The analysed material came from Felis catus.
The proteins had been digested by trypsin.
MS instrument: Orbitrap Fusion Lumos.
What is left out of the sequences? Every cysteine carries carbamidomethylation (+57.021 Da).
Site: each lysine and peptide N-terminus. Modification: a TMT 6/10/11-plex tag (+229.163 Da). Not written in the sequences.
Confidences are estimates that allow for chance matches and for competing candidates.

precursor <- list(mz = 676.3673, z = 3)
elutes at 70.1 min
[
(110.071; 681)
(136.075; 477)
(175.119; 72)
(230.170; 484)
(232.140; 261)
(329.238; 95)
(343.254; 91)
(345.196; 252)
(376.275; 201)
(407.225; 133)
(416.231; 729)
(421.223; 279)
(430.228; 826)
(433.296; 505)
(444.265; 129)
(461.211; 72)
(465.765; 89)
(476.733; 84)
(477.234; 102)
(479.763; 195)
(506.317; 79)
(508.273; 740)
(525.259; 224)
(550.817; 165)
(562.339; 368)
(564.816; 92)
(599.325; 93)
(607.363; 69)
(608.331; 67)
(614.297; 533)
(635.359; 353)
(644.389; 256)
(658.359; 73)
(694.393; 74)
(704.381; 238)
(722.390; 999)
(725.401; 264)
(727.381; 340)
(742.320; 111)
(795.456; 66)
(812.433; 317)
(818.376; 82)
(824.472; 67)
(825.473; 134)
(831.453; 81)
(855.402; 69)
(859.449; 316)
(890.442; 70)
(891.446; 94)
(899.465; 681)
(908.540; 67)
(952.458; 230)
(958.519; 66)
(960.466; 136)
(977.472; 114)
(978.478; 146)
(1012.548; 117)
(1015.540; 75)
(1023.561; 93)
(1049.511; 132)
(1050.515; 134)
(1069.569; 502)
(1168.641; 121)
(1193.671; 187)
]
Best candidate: IYESHVGISSYEGK (secure)
Modified residues: only the fixed ones; Chemical formula: C86[13C]8H145N19[15N]2O28; Error: +1.2 ppm; Intensity explained: 63%; Bond coverage: 13 of 13; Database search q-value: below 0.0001; Source protein: 1,4-alpha-glucan-branching enzyme (GBE1, Q6T308); Residues: 196-209; Protein's organism: Felis catus; Residues whose order the peaks leave open: none
Fragment matches:
[
(110.071; 681) <imm. H>
(136.075; 477) <imm. Y>
(175.119; 72) <?>
(230.170; 484) <whole tag>
(232.140; 261) <?>
(329.238; 95) <?>
(343.254; 91) <b1+>
(345.196; 252) <?>
(376.275; 201) <y1+>
(407.225; 133) <?>
(416.231; 729) <?>
(421.223; 279) <b5-H2O++>
(430.228; 826) <b5++>
(433.296; 505) <y2+>
(444.265; 129) <?>
(461.211; 72) <?>
(465.765; 89) <?>
(476.733; 84) <?>
(477.234; 102) <?>
(479.763; 195) <b6++>
(506.317; 79) <b2+>
(508.273; 740) <b7++>
(525.259; 224) <?>
(550.817; 165) <?>
(562.339; 368) <y3+>
(564.816; 92) <b8++>
(599.325; 93) <b9-H2O++>
(607.363; 69) <a3+>
(608.331; 67) <b9++>
(614.297; 533) <?>
(635.359; 353) <b3+>
(644.389; 256) <?>
(658.359; 73) <?>
(694.393; 74) <a4+>
(704.381; 238) <b4-H2O+>
(722.390; 999) <b4+>
(725.401; 264) <y4+>
(727.381; 340) <?>
(742.320; 111) <?>
(795.456; 66) <?>
(812.433; 317) <y5+>
(818.376; 82) <?>
(824.472; 67) <?>
(825.473; 134) <?>
(831.453; 81) <a5+>
(855.402; 69) <?>
(859.449; 316) <b5+>
(890.442; 70) <?>
(891.446; 94) <?>
(899.465; 681) <y6+>
(908.540; 67) <?>
(952.458; 230) <?>
(958.519; 66) <b6+>
(960.466; 136) <?>
(977.472; 114) <?>
(978.478; 146) <?>
(1012.548; 117) <y7+>
(1015.540; 75) <b7+>
(1023.561; 93) <?>
(1049.511; 132) <?>
(1050.515; 134) <?>
(1069.569; 502) <y8+>
(1168.641; 121) <y9+>
(1193.671; 187) <?>
]